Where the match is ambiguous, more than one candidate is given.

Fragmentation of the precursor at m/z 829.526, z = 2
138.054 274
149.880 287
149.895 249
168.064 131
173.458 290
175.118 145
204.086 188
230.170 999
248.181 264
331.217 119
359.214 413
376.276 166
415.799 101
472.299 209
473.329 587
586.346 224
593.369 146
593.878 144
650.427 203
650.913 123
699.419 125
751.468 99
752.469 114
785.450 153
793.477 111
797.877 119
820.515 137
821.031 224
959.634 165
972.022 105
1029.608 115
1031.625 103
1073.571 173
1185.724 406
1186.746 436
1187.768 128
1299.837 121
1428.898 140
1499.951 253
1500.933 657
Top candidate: (tmt)-EINLEK(tmt)PK(tmt) (99%)
PTMs: a TMT 6/10/11-plex tag on the N-terminus, a TMT 6/10/11-plex tag on K6 and a TMT 6/10/11-plex tag on K8; Formula: C67[13C]12H135N14[15N]3O20; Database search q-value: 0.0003; From protein: Protein CHLORORESPIRATORY REDUCTION 41, chloroplastic (CRR41, Q9C685); Protein positions: 103-110; Organism: Arabidopsis thaliana; Order not fixed by the main ion series: E5-K6
Ions assigned:
230.17  whole tag
331.22  a1+
359.21  b1+
376.28  y1+
472.30  b2+
473.33  y2+
586.35  b3+
593.37  b6++
593.88  y6++
650.43  y7++
699.42  b4+
820.52  parent-H2O++
959.63  y4+
1185.72  b6+
1186.75  y6+
1299.84  y7+

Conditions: The sample analysed here came from Arabidopsis thaliana. The sample: material: seedling. Proteolytic enzyme: trypsin. Instrument: Q Exactive; fragmentation: HCD.